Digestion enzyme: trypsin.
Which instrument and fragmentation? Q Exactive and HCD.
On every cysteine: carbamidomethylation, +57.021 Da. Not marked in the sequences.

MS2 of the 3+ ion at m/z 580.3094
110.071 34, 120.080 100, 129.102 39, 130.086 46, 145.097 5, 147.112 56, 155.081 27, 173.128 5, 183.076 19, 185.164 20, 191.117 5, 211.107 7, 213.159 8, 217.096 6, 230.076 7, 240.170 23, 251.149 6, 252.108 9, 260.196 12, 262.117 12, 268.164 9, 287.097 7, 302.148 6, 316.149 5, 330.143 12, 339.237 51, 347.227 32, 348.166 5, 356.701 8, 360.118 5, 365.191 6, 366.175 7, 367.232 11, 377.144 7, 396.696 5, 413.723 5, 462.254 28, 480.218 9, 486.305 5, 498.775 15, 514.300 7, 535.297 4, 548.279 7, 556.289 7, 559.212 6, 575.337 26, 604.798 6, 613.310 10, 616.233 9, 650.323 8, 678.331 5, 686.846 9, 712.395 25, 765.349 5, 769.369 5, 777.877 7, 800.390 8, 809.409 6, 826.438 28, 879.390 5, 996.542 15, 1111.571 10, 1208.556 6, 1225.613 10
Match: VIT(-h2o)AFNDGLNHLDSLK 0.85; anything else 0.15
PTMs: dehydration on T3
Chemical formula: C78H123N21O24
Theoretical neutral mass: 1737.9050 Da
Mass error: +0.8 ppm
Measured neutral mass: 1737.906 Da
Order not fixed by the main ion series: V1-I2, T3-A4
Peak identities: imm H at 110.071; imm F at 120.080; y1-H2O at 129.102; y1-NH3 at 130.086; y1 at 147.112; int. T(-h2o)A at 155.081; a2 at 185.164; b2 at 213.159; int. ND at 230.076; int. HL at 251.149; int. NH at 252.108; y2 at 260.196; int. FN at 262.117; int. IT(-h2o)A at 268.164; int. NDG at 287.097; int. T(-h2o)AF at 302.148; int. LDS at 316.149; a4 at 339.237; y3 at 347.227; y6^2+ at 356.701; int. LNH at 365.191; int. HLD at 366.175; b4 at 367.232; int. FND at 377.144; y7^2+ at 413.723; y4 at 462.254; int. NHLD at 480.218; a5 at 486.305; y9^2+ at 498.775; b5 at 514.300; y10^2+ at 556.289; y5 at 575.337; y11-NH3^2+ at 604.798; y11^2+ at 613.310; y12-NH3^2+ at 678.331; y12^2+ at 686.846; y6 at 712.395; b8 at 800.390; y7-NH3 at 809.409; y7 at 826.438; y9 at 996.542; y10 at 1111.571; y11 at 1225.613